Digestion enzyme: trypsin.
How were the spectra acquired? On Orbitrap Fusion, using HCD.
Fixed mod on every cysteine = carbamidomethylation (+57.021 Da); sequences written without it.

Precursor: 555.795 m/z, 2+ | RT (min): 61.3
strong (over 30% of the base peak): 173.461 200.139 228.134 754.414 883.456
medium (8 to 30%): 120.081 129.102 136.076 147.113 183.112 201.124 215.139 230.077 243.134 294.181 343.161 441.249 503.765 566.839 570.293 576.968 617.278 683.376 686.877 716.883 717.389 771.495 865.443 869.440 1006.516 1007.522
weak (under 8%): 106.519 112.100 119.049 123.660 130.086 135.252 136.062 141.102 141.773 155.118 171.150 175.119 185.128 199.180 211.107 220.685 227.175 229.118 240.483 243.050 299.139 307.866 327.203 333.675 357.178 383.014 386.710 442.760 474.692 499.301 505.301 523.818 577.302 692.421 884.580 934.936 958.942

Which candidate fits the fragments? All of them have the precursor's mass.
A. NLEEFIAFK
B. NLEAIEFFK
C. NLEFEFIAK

NLEAIEFFK (B). The b and y ions that match come to 6 for A, 9 for B and 5 for C.

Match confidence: almost certain
Ion assignments:
imm(F) 120.081
y1-H2O 129.102
y1-NH3 130.086
y1 147.113
internal-AI 185.128
a2 200.139
b2-NH3 211.107
internal-LE-CO 215.139
b2 228.134
internal-LE 243.134
y2 294.181
y5-NH3²⁺ 333.675
b3 357.178
y3 441.249
y4 570.293
y5 683.376
y6 754.414
y7-H2O 865.443
y7 883.456